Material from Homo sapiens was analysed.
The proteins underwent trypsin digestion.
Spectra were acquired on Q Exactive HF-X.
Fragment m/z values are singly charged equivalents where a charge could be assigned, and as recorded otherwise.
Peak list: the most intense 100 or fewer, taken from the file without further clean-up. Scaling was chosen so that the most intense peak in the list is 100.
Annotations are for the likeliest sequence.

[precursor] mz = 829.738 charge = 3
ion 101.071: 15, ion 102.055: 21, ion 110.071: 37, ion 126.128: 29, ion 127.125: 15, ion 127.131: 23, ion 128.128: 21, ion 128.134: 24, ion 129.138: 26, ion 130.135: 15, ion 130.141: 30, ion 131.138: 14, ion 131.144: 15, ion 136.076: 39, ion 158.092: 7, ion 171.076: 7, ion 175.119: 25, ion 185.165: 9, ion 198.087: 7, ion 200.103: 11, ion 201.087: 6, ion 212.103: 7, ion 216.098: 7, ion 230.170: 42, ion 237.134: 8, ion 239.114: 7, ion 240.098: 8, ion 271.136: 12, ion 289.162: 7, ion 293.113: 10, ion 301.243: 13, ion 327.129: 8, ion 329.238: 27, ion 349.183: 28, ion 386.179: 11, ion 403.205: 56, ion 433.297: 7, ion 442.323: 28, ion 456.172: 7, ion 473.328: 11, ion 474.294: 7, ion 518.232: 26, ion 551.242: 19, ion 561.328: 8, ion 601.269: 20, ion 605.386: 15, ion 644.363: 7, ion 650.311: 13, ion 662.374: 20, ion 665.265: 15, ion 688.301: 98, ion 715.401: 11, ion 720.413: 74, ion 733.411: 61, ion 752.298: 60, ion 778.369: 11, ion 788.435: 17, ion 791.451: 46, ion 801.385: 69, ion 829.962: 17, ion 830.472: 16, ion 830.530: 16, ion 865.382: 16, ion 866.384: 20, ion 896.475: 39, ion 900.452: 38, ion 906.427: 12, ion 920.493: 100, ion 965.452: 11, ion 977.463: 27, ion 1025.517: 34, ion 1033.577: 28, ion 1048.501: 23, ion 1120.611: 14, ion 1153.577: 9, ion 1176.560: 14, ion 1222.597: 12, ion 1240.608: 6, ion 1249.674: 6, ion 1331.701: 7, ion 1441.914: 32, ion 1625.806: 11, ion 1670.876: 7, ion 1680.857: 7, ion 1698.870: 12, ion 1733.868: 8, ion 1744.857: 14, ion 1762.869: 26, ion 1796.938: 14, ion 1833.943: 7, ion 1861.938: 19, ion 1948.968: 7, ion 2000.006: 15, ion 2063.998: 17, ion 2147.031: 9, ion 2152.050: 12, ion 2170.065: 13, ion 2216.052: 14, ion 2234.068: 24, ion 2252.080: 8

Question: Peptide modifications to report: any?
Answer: Yes. Reportable: a TMT 6/10/11-plex tag on the N-terminus.

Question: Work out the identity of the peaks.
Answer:
- y1, 175.119
- y3, 349.183
- y5, 551.242
- y6, 650.311
- y7, 778.369
- y8, 906.427
- y9, 977.463
- y10, 1048.501
- y11, 1176.560
- b2, 474.294
- b3, 561.328
- b4, 662.374
- b5, 733.411
- b6, 896.475
- b7, 1025.517
- b8, 1153.577
- b9, 1240.608
- y1-NH3, 158.092
- b4-H2O, 644.363
- b5-H2O, 715.401
- b9-H2O, 1222.597
- imm Q, 101.071
- imm E, 102.055
- imm Y, 136.076
- cleaved tag, 230.170
- reporter, 126.128
- reporter, 127.125
- reporter, 127.131
- reporter, 128.128
- reporter, 128.134
- reporter, 129.138
- reporter, 130.135
- reporter, 130.141
- reporter, 131.138
- reporter, 131.144

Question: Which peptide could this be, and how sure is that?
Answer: [TMT6plex]-MLSTAYEQSAQAAQQVSDSSR - 99%

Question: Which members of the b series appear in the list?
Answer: b2, b3, b4, b5, b6, b7, b8 and b9.

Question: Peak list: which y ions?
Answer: y1, y3, y5, y6, y7, y8, y9, y10 and y11.

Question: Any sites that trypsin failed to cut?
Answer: No missed cleavages.

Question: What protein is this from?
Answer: Laminin subunit beta-3 (LAMB3, Q13751), residues 717 to 737.